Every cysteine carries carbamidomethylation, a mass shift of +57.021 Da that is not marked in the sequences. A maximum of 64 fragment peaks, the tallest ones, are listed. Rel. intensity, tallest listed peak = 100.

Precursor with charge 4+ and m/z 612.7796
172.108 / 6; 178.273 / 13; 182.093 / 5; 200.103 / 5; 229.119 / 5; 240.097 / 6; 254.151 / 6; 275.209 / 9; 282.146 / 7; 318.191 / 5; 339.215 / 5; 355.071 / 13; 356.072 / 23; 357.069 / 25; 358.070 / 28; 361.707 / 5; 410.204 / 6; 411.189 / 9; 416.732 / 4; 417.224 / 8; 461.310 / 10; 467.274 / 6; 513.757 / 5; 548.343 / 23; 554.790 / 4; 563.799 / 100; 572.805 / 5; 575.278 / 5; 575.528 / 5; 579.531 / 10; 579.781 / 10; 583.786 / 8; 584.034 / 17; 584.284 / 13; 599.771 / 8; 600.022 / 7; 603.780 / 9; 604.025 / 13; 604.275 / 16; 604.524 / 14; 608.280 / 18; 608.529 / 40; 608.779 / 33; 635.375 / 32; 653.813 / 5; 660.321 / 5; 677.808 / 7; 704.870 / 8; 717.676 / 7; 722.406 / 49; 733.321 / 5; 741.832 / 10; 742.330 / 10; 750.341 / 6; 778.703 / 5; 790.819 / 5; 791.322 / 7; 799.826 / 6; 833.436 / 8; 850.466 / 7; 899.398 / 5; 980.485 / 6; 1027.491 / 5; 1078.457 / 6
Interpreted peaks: -
Interpretation: not identified

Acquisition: The study's record names Saccharomyces cerevisiae and Homo sapiens. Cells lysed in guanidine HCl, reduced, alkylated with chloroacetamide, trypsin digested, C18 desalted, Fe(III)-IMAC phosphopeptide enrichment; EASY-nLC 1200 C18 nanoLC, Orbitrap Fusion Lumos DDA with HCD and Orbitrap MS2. Sample details: extract: phosphopeptides (Fe(III)-IMAC enrichment). Instrument = Orbitrap Fusion Lumos.